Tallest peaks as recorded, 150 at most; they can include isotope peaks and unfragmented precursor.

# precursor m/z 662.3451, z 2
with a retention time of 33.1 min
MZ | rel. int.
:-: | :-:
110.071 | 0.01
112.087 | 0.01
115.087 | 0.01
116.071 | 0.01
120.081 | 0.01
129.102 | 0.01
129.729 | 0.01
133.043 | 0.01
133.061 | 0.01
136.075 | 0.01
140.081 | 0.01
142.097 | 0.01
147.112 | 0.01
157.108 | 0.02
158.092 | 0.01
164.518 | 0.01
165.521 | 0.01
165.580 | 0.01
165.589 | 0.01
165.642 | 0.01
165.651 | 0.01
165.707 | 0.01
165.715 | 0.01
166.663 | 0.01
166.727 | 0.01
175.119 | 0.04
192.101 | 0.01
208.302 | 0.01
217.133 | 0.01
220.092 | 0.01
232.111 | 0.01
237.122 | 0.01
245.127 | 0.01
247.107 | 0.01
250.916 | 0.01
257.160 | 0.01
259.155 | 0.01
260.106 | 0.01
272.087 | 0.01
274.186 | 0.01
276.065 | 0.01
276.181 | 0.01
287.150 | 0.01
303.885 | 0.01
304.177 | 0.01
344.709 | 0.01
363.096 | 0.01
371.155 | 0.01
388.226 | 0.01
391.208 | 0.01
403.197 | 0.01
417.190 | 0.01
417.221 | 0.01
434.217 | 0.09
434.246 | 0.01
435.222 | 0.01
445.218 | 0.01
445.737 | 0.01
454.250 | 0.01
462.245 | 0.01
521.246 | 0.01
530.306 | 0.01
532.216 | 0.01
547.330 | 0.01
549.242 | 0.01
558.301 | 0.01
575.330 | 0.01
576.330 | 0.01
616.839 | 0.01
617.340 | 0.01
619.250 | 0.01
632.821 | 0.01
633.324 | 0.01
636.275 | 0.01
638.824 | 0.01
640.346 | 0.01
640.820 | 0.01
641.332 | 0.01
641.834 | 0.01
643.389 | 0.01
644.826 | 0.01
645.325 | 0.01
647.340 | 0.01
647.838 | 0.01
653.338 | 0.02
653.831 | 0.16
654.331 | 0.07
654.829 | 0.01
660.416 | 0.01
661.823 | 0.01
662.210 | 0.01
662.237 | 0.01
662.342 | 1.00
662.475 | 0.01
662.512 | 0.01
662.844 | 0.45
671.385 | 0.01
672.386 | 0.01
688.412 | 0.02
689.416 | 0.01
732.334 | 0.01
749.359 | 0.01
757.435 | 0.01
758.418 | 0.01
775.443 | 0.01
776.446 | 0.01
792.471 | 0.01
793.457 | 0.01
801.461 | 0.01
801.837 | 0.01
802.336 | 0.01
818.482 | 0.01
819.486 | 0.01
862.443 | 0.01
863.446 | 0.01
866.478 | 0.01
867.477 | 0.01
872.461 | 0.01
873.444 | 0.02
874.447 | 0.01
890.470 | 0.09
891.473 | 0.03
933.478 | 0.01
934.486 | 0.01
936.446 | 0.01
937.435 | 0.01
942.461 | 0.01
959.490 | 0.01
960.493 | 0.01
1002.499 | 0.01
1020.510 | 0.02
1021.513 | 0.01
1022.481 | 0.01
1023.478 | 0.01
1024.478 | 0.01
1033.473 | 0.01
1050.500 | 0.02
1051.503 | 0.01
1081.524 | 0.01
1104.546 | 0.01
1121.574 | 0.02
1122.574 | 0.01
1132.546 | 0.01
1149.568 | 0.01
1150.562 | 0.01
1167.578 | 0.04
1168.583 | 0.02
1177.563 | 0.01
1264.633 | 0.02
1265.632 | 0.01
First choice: RFSALLSDC(cam)VR
Chance of being right: 99%
Runners-up: none
Calculated mass: 1322.6765 Da
Precursor error: -0.6 ppm
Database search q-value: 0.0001
Marked peaks:
175.12 → y1
274.19 → y2
434.22 → y3
549.24 → y4
636.28 → y5
749.36 → y6
862.44 → y7
933.48 → y8
1020.51 → y9
1167.58 → y10
304.18 → b2
391.21 → b3
462.25 → b4
575.33 → b5
688.41 → b6
344.71 → b6^2
775.44 → b7
388.23 → b7^2
890.47 → b8
445.74 → b8^2
1050.50 → b9
1149.57 → b10
157.11 → y1-H2O
158.09 → y1-NH3
257.16 → y2-NH3
417.19 → y3-NH3
532.22 → y4-NH3
619.25 → y5-NH3
732.33 → y6-NH3
1002.50 → y9-H2O
287.15 → b2-NH3
445.22 → b4-NH3
558.30 → b5-NH3
671.39 → b6-NH3
757.44 → b7-H2O
758.42 → b7-NH3
872.46 → b8-H2O
873.44 → b8-NH3
1033.47 → b9-NH3
1132.55 → b10-NH3
276.18 → a2
434.25 → a4
547.33 → a5
660.42 → a6
1121.57 → a10
653.34 → precursor-H2O^2
653.83 → precursor-NH3^2
662.34 → precursor^2
232.11 → C(cam)V-CO internal
260.11 → C(cam)V internal
276.07 → DC(cam) internal
363.10 → SDC(cam) internal
112.09 → R-NH3 immonium
120.08 → F immonium
133.04 → C(cam) immonium
435.22 → y3 M+1
576.33 → b5 M+1
654.33 → precursor-NH3^2 M+1
654.83 → precursor-NH3^2 M+2
662.84 → precursor^2 M+1
672.39 → b6-NH3 M+1
689.42 → b6 M+1
776.45 → b7 M+1
863.45 → y7 M+1
874.45 → b8-NH3 M+1
891.47 → b8 M+1
934.49 → y8 M+1
1021.51 → y9 M+1
1051.50 → b9 M+1
1122.57 → a10 M+1
1150.56 → b10 M+1
1168.58 → y10 M+1

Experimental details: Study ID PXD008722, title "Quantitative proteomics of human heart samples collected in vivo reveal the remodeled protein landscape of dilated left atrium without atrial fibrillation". Source organism: Homo sapiens. Recorded for this sample: material: right atrium biopsy; clinical group: mitral valve regurgitation; fraction: 2. Proteins were cut into peptides with trypsin. Tandem mass spectra were obtained on Q Exactive by means of HCD fragmentation.